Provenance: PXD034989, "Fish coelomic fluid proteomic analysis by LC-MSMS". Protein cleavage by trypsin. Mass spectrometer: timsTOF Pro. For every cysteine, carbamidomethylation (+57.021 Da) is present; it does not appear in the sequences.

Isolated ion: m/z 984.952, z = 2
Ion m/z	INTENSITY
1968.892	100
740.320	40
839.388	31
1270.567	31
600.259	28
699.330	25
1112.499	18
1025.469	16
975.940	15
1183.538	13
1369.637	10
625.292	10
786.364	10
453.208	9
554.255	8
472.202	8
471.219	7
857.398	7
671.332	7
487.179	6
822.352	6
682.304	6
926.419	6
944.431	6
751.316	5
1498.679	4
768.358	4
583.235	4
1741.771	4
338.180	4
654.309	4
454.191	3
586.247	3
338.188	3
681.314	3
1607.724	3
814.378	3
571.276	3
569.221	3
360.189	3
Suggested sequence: INDQEVSASWVDATDYR (almost certain)
Modified residues: none | Calculated monoisotopic mass: 1967.8861 Da | Cleavages seen: 13 of 16 | Neutral mass: 1967.889 Da
Fragment ions:
- 338.180: y2
- 453.208: y3
- 554.255: y4
- 625.292: y5
- 740.320: y6
- 839.388: y7
- 1025.469: y8
- 1112.499: y9
- 1183.538: y10
- 1270.567: y11
- 1369.637: y12
- 1498.679: y13
- 1741.771: y15
- 471.219: b4
- 600.259: b5
- 699.330: b6
- 786.364: b7
- 857.398: b8
- 944.431: b9
- 454.191: b4-NH3
- 583.235: b5-NH3
- 681.314: b6-H2O
- 682.304: b6-NH3
- 768.358: b7-H2O
- 926.419: b9-H2O
- 671.332: a6
- 975.940: precursor-H2O 2+
- 1968.892: precursor
- 472.202: DQEV internal
- 487.179: NDQE internal